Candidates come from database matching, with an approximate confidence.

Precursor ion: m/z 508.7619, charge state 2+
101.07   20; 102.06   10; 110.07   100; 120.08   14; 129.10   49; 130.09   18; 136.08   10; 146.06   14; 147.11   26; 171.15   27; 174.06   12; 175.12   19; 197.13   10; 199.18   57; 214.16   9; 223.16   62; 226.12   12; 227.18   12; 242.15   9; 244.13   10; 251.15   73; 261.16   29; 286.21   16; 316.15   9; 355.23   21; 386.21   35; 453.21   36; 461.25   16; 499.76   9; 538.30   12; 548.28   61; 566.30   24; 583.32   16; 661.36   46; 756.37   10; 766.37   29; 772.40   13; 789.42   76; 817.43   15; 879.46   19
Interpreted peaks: 110.07 Imm-H; 129.10 y1-H2O; 130.09 y1-NH3; 147.11 y1; 223.16 a2; 244.13 y2-NH3; 251.15 b2; 261.16 y2; 316.15 int LSD; 453.21 b4; 499.76 precursor-H2O(2+); 538.30 a5; 548.28 b5-H2O; 566.30 b5; 756.37 b6; 766.37 y6; 879.46 y7
Best candidate: HLSDIW(kyn)NK
Confidence: good, 90%
Next best: n/a
Modifications: oxidation to kynurenine on W6
Calculated monoisotopic mass: 1015.5087 Da
Precursor mass error: +0.5 ppm
Intensity explained: 54%
Cleavages seen: 6 of 7
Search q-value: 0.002
Organism: Gallus gallus
Precursor neutral mass: 1015.509 Da
Residues the ladder does not order: S3-D4

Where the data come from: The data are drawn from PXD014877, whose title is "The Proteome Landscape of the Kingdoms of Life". Sample details: organism: Gallus gallus; fraction: high-pH fraction 7. Proteolysis was carried out with trypsin. Setup: Q Exactive, HCD.